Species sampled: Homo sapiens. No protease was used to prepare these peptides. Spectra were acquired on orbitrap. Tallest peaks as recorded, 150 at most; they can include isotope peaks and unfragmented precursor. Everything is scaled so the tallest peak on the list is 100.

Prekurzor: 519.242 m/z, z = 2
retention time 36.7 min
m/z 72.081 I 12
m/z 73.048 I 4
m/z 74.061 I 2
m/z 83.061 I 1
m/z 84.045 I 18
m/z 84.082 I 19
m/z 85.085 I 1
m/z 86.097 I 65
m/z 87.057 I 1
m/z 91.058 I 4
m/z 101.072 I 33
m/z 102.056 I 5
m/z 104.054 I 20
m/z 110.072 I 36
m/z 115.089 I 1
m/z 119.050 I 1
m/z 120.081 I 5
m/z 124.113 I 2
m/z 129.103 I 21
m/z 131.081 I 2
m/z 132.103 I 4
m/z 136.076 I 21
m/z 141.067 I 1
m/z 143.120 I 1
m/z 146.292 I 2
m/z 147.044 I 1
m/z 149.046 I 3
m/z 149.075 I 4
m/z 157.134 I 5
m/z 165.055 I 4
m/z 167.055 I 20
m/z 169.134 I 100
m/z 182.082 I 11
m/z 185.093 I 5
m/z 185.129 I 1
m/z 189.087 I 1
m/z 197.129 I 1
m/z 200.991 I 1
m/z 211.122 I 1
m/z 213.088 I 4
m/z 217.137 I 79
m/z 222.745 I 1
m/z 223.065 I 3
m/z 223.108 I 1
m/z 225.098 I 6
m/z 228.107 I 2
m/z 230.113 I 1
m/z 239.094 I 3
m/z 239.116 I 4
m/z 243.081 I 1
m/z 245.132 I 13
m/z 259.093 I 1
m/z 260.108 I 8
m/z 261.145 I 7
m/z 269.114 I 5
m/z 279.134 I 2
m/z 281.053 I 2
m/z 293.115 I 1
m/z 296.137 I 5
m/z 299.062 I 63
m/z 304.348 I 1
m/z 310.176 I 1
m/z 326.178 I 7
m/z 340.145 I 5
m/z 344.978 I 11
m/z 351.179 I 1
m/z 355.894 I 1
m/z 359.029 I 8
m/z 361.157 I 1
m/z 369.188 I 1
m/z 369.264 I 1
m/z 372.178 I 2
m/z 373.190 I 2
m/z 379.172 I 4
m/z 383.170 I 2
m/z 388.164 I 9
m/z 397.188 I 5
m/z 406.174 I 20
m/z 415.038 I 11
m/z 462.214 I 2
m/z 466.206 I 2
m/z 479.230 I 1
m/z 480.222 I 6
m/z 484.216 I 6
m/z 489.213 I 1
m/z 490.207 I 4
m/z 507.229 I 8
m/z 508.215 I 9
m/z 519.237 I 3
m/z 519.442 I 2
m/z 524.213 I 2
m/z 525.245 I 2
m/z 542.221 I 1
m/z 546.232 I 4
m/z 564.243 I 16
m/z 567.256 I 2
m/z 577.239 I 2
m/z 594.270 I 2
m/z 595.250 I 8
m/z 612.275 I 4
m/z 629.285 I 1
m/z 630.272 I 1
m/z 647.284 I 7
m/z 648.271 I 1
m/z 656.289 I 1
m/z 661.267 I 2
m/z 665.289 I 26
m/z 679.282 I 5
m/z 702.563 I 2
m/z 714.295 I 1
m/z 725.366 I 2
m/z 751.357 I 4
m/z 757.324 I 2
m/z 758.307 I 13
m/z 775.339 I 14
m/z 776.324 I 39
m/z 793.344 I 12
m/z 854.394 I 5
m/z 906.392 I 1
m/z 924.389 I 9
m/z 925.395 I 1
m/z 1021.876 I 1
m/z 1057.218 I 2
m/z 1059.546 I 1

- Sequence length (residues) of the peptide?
  9 amino acid residues.

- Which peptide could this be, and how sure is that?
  {"LMQTGTHSY": "near certain"}

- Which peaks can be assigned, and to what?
  74.061 [immonium T]; 84.045 [immonium Q-NH3]; 86.097 [immonium L/I]; 101.072 [immonium Q]; 104.054 [immonium M]; 110.072 [immonium H]; 136.076 [immonium Y]; 182.082 [y1]; 217.137 [a2]; 225.098 [internal-HS]; 230.113 [internal-QT]; 239.116 [internal-TH]; 245.132 [b2]; 260.108 [internal-MQ]; 269.114 [y2]; 296.137 [internal-GTH]; 361.157 [internal-MQT]; 373.190 [b3]; 383.170 [internal-GTHS]; 388.164 [y3-H2O]; 406.174 [y3]; 489.213 [y4-H2O]; 546.232 [y5-H2O]; 564.243 [y5]; 647.284 [y6-H2O]; 665.289 [y6]; 751.357 [b7-H2O]; 775.339 [y7-H2O]; 776.324 [y7-NH3]; 793.344 [y7]; 924.389 [y8]; 925.395 [y8 iso1]

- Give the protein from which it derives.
  Cilium assembly protein DZIP1L (DZIP1L, Q8IYY4), residues 157 to 165.